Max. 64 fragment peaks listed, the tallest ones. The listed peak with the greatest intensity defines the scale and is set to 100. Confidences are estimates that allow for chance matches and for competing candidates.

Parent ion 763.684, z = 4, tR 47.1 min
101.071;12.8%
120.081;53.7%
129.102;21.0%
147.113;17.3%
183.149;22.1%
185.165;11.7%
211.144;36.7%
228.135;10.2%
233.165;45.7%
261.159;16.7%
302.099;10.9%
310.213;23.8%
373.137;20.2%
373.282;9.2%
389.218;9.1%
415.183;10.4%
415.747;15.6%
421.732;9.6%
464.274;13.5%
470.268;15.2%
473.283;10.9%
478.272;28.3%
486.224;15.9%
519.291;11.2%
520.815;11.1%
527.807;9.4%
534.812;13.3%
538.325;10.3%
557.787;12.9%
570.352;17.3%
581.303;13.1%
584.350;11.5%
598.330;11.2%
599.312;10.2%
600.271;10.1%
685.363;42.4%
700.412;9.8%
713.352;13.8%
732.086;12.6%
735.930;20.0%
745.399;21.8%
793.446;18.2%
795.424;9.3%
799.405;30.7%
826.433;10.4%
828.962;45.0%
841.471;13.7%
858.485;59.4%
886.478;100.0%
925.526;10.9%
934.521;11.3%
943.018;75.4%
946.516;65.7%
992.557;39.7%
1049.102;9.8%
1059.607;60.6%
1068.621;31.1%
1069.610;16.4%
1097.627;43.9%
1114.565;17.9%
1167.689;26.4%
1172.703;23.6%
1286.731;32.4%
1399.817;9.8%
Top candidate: FLQNNKIPLVIDADALNIISENKDLLK
Assignment confidence: near certain, 99%
Modified residues: none | Share of listed intensity explained: 74% | Bonds covered: 17 of 26 | Source protein: Bifunctional NAD(P)H-hydrate repair enzyme (nnrE, F0RHG2) | Protein positions: 339-365 | Stretches of unproven order: F1-L2, N4-K6, N17-I18, S20-D24
Fragment ions: imm. Q 101.071 | imm. F 120.081 | y1-H2O 129.102 | y1 147.113 | internal-IP-CO 183.149 | internal-IP 211.144 | internal-LN 228.135 | a2 233.165 | b2 261.159 | internal-DAD 302.099 | internal-PLV 310.213 | internal-DADA 373.137 | y3 373.282 | b3 389.218 | internal-IDAD 415.183 | y7-NH3^2+ 421.732 | b8^2+ 478.272 | b9^2+ 534.812 | internal-PLVID 538.325 | b10^2+ 584.350 | b5-NH3 600.271 | y12^2+ 700.412 | y20^3+ 732.086 | y13^2+ 735.930 | b6 745.399 | y14^2+ 793.446 | y15^2+ 828.962 | b7 858.485 | y16^2+ 886.478 | y17^2+ 943.018 | y8 946.516 | y18^2+ 992.557 | y19^2+ 1049.102 | y9 1059.607 | b9 1068.621 | y20^2+ 1097.627 | b10 1167.689 | y11 1286.731 | y12 1399.817

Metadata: The study's record names Cellulophaga lytica and Pseudosulfitobacter pseudonitzschiae. The sample: material: cells from agar colonies; medium: RMAR agar (1.2% agar). Protease used: trypsin. Note that the data were acquired on Orbitrap Exploris 480 with HCD fragmentation.